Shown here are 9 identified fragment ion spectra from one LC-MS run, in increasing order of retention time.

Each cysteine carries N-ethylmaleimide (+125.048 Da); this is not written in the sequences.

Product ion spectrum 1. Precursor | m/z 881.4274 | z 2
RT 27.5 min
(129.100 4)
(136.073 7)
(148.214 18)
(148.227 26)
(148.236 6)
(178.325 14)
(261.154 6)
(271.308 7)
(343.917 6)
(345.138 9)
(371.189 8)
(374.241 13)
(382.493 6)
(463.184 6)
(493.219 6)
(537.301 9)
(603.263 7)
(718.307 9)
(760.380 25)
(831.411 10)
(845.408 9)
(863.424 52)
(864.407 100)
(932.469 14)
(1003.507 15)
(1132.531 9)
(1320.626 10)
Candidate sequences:
1) AVEAASTEATAPSTADAAK (0.90)
Modified residues: none; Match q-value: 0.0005
Marked peaks:
m/z 760.380: y8
m/z 1003.507: y11
m/z 932.469: y10
m/z 1320.626: y14
m/z 831.411: y9
m/z 1132.531: y12
m/z 371.189: b4
m/z 129.100: y1-H2O

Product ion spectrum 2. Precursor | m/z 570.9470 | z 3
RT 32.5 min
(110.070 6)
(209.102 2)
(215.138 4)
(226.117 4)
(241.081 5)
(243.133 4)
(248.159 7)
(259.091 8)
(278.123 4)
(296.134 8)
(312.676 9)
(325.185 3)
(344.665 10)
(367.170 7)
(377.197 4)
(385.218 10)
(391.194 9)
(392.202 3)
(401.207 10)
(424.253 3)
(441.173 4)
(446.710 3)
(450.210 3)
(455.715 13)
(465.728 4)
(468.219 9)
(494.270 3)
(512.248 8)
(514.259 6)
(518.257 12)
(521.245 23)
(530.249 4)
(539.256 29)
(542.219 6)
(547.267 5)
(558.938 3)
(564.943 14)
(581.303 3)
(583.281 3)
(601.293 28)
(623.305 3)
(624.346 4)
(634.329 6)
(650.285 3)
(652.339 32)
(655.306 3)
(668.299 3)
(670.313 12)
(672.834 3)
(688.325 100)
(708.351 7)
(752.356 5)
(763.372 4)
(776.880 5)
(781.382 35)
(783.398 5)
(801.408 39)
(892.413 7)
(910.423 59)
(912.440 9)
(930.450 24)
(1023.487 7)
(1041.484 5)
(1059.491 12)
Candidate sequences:
1) ASHATALEELSSEHTK (0.99)
Modified residues: none; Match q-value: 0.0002
Marked peaks:
m/z 688.325: y6
m/z 910.423: b9
m/z 801.408: y7
m/z 781.382: b8
m/z 652.339: b7
m/z 539.256: b6
m/z 601.293: y5
m/z 930.450: y8
m/z 521.245: b6-H2O
m/z 564.943: p-H2O^3
m/z 455.715: b9^2
m/z 518.257: y14^3
m/z 670.313: y6-H2O
m/z 1059.491: y9
m/z 385.218: y3
m/z 401.207: y7^2
m/z 344.665: y6^2
m/z 912.440: y8-H2O
m/z 468.219: b5
m/z 391.194: b8^2
m/z 296.134: b3
m/z 259.091: internal EE
m/z 248.159: y2
m/z 892.413: b9-H2O
m/z 367.170: b4
m/z 708.351: y13^2
m/z 110.070: immonium H
m/z 514.259: y4
m/z 634.329: b7-H2O
m/z 1041.484: y9-H2O
m/z 776.880: y14^2
m/z 783.398: y7-H2O
m/z 241.081: internal EE-H2O
m/z 547.267: y15^3
m/z 215.138: internal LE-CO
m/z 441.173: internal SSEH
m/z 763.372: b8-H2O
m/z 278.123: b3-H2O
m/z 624.346: a7
m/z 243.133: internal LE
m/z 465.728: y8^2
m/z 530.249: y9^2
m/z 450.210: b5-H2O
m/z 583.281: y5-H2O
m/z 446.710: b9-H2O^2
m/z 672.834: y12^2
m/z 392.202: y7-H2O^2
m/z 209.102: internal HA

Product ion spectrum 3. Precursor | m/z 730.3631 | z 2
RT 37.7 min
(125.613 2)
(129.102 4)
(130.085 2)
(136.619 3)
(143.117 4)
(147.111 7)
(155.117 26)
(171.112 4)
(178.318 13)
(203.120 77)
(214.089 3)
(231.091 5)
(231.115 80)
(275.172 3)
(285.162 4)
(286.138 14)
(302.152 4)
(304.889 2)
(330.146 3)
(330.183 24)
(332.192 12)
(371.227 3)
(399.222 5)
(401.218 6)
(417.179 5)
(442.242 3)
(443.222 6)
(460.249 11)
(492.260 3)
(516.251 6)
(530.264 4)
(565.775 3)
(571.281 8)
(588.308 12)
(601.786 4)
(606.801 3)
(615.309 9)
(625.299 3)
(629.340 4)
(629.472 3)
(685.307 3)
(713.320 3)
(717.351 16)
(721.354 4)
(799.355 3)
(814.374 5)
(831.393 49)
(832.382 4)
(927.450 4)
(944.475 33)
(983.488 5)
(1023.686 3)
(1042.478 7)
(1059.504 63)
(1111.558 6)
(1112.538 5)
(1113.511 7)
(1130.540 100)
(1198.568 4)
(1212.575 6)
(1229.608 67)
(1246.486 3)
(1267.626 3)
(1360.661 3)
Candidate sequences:
1) VMVADLNEQQGQK (0.99)
Modified residues: none; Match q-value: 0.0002
Marked peaks:
m/z 1130.540: y10
m/z 231.115: b2
m/z 203.120: a2
m/z 1229.608: y11
m/z 1059.504: y9
m/z 831.393: y7
m/z 944.475: y8
m/z 330.183: b3
m/z 717.351: y6
m/z 286.138: internal VAD
m/z 332.192: y3
m/z 588.308: y5
m/z 460.249: y4
m/z 615.309: y11^2
m/z 571.281: y5-NH3
m/z 147.111: y1
m/z 1113.511: y10-NH3
m/z 1042.478: y9-NH3
m/z 401.218: b4
m/z 1212.575: y11-NH3
m/z 516.251: b5
m/z 443.222: y4-NH3
m/z 399.222: internal VADL
m/z 417.179: internal MVAD
m/z 1112.538: y10-H2O
m/z 814.374: y7-NH3
m/z 302.152: internal MVA
m/z 143.117: internal VA-CO
m/z 721.354: p-H2O^2
m/z 171.112: internal VA
m/z 129.102: y1-H2O
m/z 927.450: y8-NH3
m/z 1360.661: y12
m/z 565.775: y10^2
m/z 275.172: y2
m/z 606.801: y11-NH3^2
m/z 442.242: y4-H2O
m/z 130.085: y1-NH3

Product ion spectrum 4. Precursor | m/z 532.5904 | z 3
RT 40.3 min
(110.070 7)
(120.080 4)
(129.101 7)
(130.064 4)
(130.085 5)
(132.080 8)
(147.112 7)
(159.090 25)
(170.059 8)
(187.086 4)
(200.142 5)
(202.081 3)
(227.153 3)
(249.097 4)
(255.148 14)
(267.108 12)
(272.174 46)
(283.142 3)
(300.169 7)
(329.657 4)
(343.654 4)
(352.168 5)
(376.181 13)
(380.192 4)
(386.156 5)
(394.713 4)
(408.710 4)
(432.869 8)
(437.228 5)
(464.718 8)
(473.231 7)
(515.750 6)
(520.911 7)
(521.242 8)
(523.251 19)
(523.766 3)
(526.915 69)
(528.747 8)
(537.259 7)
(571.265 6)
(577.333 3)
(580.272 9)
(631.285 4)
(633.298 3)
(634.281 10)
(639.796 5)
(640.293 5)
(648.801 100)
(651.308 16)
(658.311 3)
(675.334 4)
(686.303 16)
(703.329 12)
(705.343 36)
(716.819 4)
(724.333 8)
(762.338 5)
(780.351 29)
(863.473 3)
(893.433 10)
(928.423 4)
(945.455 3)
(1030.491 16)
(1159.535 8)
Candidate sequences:
1) WIHEHIEQFGGDK (0.99)
Modified residues: none; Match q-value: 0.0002
Marked peaks:
m/z 648.801: y11^2
m/z 526.915: p-NH3^3
m/z 272.174: a2
m/z 705.343: y12^2
m/z 780.351: y7
m/z 159.090: immonium W
m/z 523.251: y5
m/z 1030.491: y9
m/z 651.308: y6
m/z 376.181: y4
m/z 267.108: internal HE
m/z 703.329: b5
m/z 634.281: y6-NH3
m/z 893.433: y8
m/z 580.272: y10^2
m/z 432.869: y11^3
m/z 1159.535: y10
m/z 528.747: b8-NH3^2
m/z 537.259: b8^2
m/z 473.231: b7^2
m/z 147.112: y1
m/z 129.101: y1-H2O
m/z 110.070: immonium H
m/z 300.169: b2
m/z 571.265: y10-H2O^2
m/z 515.750: y9^2
m/z 640.293: y11-NH3^2
m/z 437.228: b3
m/z 352.168: b5^2
m/z 130.085: y1-NH3
m/z 639.796: y11-H2O^2
m/z 762.338: y7-H2O
m/z 120.080: immonium F
m/z 408.710: b6^2
m/z 675.334: a5
m/z 716.819: b12-NH3^2
m/z 380.192: internal IHE
m/z 249.097: internal HE-H2O
m/z 945.455: b7
m/z 633.298: y6-H2O

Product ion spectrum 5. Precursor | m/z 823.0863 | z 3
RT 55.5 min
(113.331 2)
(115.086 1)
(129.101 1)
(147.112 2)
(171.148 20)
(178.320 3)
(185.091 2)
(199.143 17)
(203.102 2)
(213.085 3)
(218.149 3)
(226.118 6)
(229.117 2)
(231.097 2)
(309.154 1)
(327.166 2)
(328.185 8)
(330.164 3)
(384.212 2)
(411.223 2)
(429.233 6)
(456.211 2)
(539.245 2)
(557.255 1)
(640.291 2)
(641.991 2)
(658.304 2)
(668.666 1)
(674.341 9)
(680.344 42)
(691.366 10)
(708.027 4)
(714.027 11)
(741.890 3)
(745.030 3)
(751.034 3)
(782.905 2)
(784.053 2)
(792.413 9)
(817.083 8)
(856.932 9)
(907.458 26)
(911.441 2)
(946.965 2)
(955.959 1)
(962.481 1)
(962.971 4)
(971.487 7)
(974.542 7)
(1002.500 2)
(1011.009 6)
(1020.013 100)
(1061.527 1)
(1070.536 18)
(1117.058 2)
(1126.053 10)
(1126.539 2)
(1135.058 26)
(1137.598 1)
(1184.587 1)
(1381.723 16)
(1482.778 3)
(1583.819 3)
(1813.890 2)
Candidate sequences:
1) VVETPQTETTPFYPRSPYGVAK (0.99)
Modified residues: none; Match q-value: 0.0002
Marked peaks:
m/z 1020.013: y18^2
m/z 907.458: y16^2
m/z 1135.058: y20^2
m/z 171.148: a2
m/z 1070.536: y19^2
m/z 199.143: b2
m/z 1381.723: y12
m/z 714.027: y19^3
m/z 691.366: y12^2
m/z 1126.053: y20-H2O^2
m/z 856.932: y15^2
m/z 792.413: y14^2
m/z 817.083: p-H2O^3
m/z 328.185: b3
m/z 971.487: y17^2
m/z 974.542: y9
m/z 226.118: internal PQ
m/z 429.233: b4
m/z 1011.009: y18-H2O^2
m/z 962.971: y17-NH3^2
m/z 741.890: y13^2
m/z 1482.778: y13
m/z 1583.819: y14
m/z 213.085: internal ET-H2O
m/z 218.149: y2
m/z 330.164: internal VET
m/z 231.097: internal ET
m/z 327.166: internal TPQ
m/z 456.211: internal ETPQ
m/z 185.091: internal SP
m/z 658.304: internal PQTETT
m/z 411.223: b4-H2O
m/z 1126.539: y20-NH3^2
m/z 203.102: internal TT
m/z 147.112: y1
m/z 229.117: internal VE
m/z 129.101: y1-H2O
m/z 1137.598: y10
m/z 309.154: internal TPQ-H2O
m/z 1184.587: y21^2
m/z 962.481: y17-H2O^2
m/z 557.255: internal PQTET
m/z 1061.527: y19-H2O^2

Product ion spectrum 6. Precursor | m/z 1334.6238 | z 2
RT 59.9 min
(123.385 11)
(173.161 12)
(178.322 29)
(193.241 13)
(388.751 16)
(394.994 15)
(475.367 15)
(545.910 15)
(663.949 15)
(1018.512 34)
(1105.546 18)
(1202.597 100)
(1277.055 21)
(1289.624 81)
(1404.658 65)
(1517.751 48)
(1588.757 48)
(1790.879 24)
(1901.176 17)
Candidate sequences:
1) LETDNASFTTALDSPSPETEQTSVK (0.90)
Modified residues: none; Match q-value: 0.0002; Protein: BY PROTMAP: gi|472585976|gb|EMS23518.1| NADPH:quinone reductase Zn-dependent oxidoreductase [Rhodosporidium toruloides NP11] gi|647395625|emb|CDR37196.1| RHTO0S02e11848g1_1 [Rhodosporidium toruloides] (FGENESH: predicted gene_5.171, A0A0K3CDY3)
Marked peaks:
m/z 1202.597: y11
m/z 1289.624: y12
m/z 1404.658: y13
m/z 1517.751: y14
m/z 1018.512: y9
m/z 1790.879: y17
m/z 1105.546: y10

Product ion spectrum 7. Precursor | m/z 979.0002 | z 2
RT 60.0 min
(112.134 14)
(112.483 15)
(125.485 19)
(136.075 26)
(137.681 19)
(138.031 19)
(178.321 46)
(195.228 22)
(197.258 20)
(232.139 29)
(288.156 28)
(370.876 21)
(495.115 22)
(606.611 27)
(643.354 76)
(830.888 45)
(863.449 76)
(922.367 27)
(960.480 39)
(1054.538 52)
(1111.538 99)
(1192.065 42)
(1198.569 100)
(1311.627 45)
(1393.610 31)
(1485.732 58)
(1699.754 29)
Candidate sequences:
1) SSLLASSLSGPAQDPTNVGR (0.90)
Modified residues: none; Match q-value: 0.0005
Marked peaks:
m/z 1198.569: y12
m/z 1111.538: y11
m/z 643.354: y6
m/z 1485.732: y15
m/z 1054.538: y10
m/z 232.139: y2
m/z 288.156: b3

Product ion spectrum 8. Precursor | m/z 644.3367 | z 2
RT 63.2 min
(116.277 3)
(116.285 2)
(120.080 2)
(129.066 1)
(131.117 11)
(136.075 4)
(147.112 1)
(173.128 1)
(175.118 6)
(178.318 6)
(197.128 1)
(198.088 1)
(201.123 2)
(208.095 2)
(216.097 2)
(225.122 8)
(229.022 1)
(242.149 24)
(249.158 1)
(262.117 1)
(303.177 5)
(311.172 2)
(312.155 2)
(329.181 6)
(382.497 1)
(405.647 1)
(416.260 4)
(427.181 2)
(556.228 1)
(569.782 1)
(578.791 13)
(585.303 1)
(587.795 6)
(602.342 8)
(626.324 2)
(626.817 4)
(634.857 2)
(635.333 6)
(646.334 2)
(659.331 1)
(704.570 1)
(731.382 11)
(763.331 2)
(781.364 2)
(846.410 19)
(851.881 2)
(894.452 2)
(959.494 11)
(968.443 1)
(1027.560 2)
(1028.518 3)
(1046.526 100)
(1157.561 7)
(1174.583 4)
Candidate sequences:
1) IQSLDEWIQR (0.99)
Modified residues: none; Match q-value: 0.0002
Marked peaks:
m/z 1046.526: y8
m/z 242.149: b2
m/z 846.410: y6
m/z 578.791: y9-H2O^2
m/z 959.494: y7
m/z 731.382: y5
m/z 602.342: y4
m/z 225.122: b2-NH3
m/z 1157.561: y9-NH3
m/z 329.181: b3
m/z 175.118: y1
m/z 635.333: p-H2O^2
m/z 587.795: y9^2
m/z 303.177: y2
m/z 1174.583: y9
m/z 416.260: y3
m/z 1028.518: y8-H2O
m/z 311.172: b3-H2O
m/z 312.155: b3-NH3
m/z 216.097: internal QS
m/z 201.123: internal SL
m/z 173.128: internal SL-CO
m/z 198.088: internal QS-H2O

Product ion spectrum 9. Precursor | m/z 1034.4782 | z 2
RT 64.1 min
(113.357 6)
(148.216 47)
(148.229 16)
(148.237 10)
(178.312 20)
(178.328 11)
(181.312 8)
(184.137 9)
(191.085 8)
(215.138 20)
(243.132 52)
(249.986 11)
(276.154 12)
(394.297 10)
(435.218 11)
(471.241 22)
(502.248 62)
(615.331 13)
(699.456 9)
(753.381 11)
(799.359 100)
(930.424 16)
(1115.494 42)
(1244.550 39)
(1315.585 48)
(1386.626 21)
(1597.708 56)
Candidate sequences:
1) LELDPNAAEGQSCLPEEK (0.99)
Modified residues: only the fixed ones; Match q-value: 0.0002
Marked peaks:
m/z 799.359: y14^2
m/z 502.248: y4
m/z 1597.708: y14
m/z 243.132: b2
m/z 1315.585: y11
m/z 1115.494: y9
m/z 1244.550: y10
m/z 471.241: b4
m/z 1386.626: y12
m/z 215.138: a2
m/z 930.424: y7
m/z 615.331: y5
m/z 276.154: y2
m/z 753.381: b7

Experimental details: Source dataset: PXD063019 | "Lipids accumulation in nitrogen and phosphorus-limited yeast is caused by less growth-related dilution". The study covers Yarrowia lipolytica and Rhodotorula toruloides. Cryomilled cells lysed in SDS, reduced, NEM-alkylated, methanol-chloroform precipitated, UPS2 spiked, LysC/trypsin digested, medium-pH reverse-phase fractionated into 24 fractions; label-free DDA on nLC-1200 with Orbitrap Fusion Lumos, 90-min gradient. The sample: strain: IFO0880; material: cells; method: label-free data-dependent acquisition, Orbitrap Fusion Lumos. The sample was digested using trypsin. MS2 fragmentation method: HCD.